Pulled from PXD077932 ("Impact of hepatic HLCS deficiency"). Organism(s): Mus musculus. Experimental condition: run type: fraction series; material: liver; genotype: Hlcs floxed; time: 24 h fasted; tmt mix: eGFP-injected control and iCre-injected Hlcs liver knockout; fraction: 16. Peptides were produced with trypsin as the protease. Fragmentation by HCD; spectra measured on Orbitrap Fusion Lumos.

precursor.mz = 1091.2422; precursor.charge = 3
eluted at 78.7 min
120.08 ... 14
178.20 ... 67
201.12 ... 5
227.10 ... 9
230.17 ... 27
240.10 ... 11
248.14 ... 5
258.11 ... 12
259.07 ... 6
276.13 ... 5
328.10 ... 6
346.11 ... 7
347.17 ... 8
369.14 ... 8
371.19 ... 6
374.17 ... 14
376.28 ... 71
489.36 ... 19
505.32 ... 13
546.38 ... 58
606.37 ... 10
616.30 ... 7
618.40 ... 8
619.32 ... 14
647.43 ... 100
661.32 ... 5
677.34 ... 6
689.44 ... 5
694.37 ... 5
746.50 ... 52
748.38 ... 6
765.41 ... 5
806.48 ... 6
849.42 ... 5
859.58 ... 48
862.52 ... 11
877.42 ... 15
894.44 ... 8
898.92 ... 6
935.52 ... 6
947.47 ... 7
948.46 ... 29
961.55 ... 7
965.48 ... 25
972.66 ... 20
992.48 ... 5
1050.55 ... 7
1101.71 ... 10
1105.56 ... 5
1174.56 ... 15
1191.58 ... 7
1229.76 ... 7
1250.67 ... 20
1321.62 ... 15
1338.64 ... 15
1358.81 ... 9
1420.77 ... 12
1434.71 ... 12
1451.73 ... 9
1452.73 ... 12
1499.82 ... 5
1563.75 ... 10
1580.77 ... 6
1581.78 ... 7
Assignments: immonium F (120.08), int. VT (201.12), int. PE (227.10), tag ion (230.17), int. EQ-H2O (240.10), a2 (248.14), int. EQ (258.11), b2 (276.13), b3 (347.17), int. QEI (371.19), int. PEF (374.17), y1 (376.28), y2 (489.36), y3 (546.38), int. PEFIE (616.30), int. PIHAEA (619.32), y4 (647.43), b12-NH3²⁺ (661.32), b6-NH3 (677.34), b6 (694.37), y5 (746.50), b7-NH3 (748.38), b7 (765.41), y6 (859.58), b8-NH3 (877.42), b8 (894.44), b16-H2O²⁺ (898.92), b9-H2O (947.47), b9-NH3 (948.46), b9 (965.48), y7 (972.66), y8 (1101.71), b11-NH3 (1174.56), b11 (1191.58), y9 (1229.76), b12-NH3 (1321.62), b12 (1338.64), y10 (1358.81), b13-NH3 (1434.71), b13 (1451.73), b13 isotope (1452.73), b14-NH3 (1563.75), b14 (1580.77), b14 isotope (1581.78)
Best hit: QFAPIHAEAPEFIEM(+15.99)SVEQEILVTGIK(+229.16) (0.99)
PTMs: oxidation on M15 and a TMT 6/10/11-plex tag on K27
Chemical formula: C146[13C]4H236N33[15N]O45S
Cleavages seen: 20 of 26
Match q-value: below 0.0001
Protein: ATP synthase F(1) complex catalytic subunit beta, mitochondrial (Atp5f1b, P56480)
Residues: 162-188
Species: Mus musculus
Precursor neutral mass: 3270.705 Da